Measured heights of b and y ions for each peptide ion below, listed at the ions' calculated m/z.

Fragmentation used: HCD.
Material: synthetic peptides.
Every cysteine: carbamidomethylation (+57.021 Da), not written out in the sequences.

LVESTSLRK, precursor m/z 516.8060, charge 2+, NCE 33
> (147.113 3.0) = y1
> (213.160 28.0) = b2
> (303.214 2.0) = y2
> (342.202 3.0) = b3
> (346.208 3.0) = y6++
> (410.730 11.0) = y7++
> (416.298 2.0) = y3
> (460.264 13.0) = y8++
> (503.330 8.0) = y4
> (604.378 12.0) = y5
> (691.410 41.0) = y6
> (820.452 100.0) = y7
> (919.521 12.0) = y8

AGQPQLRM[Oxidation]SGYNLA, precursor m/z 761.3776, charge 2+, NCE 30
> (129.066 44.4) = b2
> (203.139 41.7) = y2
> (257.124 83.3) = b3
> (317.182 15.3) = y3
> (354.177 9.7) = b4
> (482.236 9.7) = b5
> (521.759 8.3) = b10++
> (595.320 19.4) = b6
> (603.290 26.4) = b11++
> (633.319 94.4) = y11++
> (660.312 100.0) = b12++
> (716.854 81.9) = b13++
> (751.421 16.7) = b7
> (898.456 11.1) = b8
> (927.435 22.2) = y8
> (985.488 15.3) = b9
> (1040.519 15.3) = y9
> (1042.510 25.0) = b10
> (1168.578 8.3) = y10
> (1205.573 83.3) = b11
> (1265.631 88.9) = y11
> (1319.616 25.0) = b12

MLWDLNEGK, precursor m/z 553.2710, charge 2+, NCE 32
> (147.113 2.0) = y1
> (204.134 11.0) = y2
> (245.132 25.0) = b2
> (333.177 8.0) = y3
> (431.211 5.0) = b3
> (447.220 16.0) = y4
> (487.751 1.0) = y8++
> (546.238 2.0) = b4
> (560.304 26.0) = y5
> (675.331 44.0) = y6
> (861.410 100.0) = y7
> (974.494 16.0) = y8

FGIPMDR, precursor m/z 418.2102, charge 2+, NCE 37
> (175.119 53.0) = y1
> (205.097 21.0) = b2
> (259.623 12.0) = y4++
> (290.146 8.0) = y2
> (421.186 22.0) = y3
> (518.239 100.0) = y4
> (631.323 3.0) = y5
> (688.345 13.0) = y6